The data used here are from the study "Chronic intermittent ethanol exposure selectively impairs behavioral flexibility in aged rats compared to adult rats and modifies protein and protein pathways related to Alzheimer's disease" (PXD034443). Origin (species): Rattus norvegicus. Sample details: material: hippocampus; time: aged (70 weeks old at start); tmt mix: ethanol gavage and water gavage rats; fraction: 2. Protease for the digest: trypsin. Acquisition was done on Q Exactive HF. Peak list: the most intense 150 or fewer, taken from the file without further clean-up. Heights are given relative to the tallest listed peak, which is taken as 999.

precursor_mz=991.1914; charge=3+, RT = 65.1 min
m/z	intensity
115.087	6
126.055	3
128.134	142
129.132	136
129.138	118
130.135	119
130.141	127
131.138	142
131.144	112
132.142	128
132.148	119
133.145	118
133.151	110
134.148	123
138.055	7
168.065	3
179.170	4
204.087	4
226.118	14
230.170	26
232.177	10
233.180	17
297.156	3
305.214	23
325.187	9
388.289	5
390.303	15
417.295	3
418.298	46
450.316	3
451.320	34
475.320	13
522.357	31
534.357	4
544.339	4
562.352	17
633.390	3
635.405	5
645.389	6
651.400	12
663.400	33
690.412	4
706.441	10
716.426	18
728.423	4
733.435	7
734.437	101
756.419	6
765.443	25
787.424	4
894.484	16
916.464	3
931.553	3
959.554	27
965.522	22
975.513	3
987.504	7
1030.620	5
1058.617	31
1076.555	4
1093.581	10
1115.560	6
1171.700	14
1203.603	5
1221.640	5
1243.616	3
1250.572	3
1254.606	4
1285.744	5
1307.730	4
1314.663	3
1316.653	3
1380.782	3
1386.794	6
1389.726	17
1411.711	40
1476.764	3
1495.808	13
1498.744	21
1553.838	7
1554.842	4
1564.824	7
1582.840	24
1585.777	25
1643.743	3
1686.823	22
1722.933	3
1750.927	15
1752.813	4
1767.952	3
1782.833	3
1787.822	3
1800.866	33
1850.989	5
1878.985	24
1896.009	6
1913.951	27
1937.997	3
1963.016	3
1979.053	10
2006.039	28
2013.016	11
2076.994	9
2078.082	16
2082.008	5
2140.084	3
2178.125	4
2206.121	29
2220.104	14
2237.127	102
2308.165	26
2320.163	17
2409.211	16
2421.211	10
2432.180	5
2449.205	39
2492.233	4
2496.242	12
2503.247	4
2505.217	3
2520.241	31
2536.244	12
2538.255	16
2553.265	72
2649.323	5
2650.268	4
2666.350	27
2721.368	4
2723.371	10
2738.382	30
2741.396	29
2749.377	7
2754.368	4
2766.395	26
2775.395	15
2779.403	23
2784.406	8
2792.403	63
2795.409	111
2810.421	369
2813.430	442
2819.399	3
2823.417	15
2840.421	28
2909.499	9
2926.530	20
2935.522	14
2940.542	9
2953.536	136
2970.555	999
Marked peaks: nothing assigned
Best match: unidentified